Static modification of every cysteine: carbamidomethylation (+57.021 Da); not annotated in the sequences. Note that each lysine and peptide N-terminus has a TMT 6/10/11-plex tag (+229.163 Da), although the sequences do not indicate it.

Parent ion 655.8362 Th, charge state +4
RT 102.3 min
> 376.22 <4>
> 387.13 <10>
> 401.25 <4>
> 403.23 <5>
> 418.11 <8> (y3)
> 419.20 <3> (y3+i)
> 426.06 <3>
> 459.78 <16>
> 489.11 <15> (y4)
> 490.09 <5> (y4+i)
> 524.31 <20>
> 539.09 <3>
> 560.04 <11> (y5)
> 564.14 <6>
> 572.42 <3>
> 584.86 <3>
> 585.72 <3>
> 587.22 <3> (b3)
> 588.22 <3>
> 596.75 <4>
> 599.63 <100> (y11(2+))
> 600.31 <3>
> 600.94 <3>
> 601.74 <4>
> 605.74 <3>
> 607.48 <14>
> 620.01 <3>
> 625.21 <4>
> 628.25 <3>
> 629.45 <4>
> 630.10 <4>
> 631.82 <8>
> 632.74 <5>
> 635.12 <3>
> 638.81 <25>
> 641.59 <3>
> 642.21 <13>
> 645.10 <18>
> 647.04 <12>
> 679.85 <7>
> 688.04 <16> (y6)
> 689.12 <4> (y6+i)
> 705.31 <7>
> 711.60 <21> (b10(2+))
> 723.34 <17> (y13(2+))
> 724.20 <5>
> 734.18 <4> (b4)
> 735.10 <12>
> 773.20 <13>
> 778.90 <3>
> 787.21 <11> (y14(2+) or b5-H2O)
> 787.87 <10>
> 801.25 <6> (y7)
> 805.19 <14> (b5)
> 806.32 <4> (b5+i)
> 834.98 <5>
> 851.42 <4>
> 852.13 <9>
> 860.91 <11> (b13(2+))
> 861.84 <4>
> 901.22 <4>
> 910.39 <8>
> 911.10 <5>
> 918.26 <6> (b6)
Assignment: DELFALEQSCAQVVLQAANER, near certain
Theoretical neutral mass: 2619.3166 Da | Explained intensity: 45% | Taxon: Mus musculus

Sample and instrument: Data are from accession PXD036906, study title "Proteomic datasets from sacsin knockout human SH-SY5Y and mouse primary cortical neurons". Taxonomy: Mus musculus. The protein sample was treated with trypsin for digestion. Which fragmentation method? CID. The fragment scans are low resolution (about ±0.5 m/z).